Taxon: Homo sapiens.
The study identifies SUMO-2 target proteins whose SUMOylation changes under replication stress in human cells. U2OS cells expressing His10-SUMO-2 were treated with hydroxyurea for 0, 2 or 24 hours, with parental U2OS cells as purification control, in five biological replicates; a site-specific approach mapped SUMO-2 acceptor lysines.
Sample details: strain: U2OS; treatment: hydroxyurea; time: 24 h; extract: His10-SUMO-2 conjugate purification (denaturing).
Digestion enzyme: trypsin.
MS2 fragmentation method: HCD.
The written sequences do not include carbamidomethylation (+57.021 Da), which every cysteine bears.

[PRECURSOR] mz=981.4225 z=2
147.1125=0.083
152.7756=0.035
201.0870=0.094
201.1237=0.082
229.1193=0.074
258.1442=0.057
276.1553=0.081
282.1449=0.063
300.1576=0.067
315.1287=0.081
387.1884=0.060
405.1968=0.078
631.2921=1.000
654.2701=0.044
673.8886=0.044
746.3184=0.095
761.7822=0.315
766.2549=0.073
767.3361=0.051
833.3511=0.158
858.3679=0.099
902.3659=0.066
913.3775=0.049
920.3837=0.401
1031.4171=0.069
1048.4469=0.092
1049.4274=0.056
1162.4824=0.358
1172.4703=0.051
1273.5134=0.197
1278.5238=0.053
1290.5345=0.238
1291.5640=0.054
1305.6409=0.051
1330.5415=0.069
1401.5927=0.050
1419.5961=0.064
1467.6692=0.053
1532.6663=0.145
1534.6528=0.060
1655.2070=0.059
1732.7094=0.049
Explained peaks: 147.1125 y1, 201.0870 int(AE), 201.1237 a2, 229.1193 b2, 258.1442 y2-H2O, 276.1553 y2, 282.1449 b3-H2O, 300.1576 b3, 315.1287 int(AEN), 387.1884 y3-H2O, 405.1968 y3, 631.2921 y5, 654.2701 b6-NH3, 746.3184 y6, 833.3511 y7, 902.3659 y8-H2O, 920.3837 y8, 1031.4171 y9-NH3, 1048.4469 y9, 1162.4824 y10, 1273.5134 y11-NH3, 1290.5345 y11, 1330.5415 b12, 1732.7094 y15
Candidates:
1. EVAENQQNQSSDPEEEK picked at isotope +1 (probable, 90%)
Modifications: none
Molecular formula: C77H121N23O37
Calculated mass: 1959.8294 Da
Share of listed intensity explained: 73%
Backbone bonds with an ion: 12 of 16
Protein's organism: Homo sapiens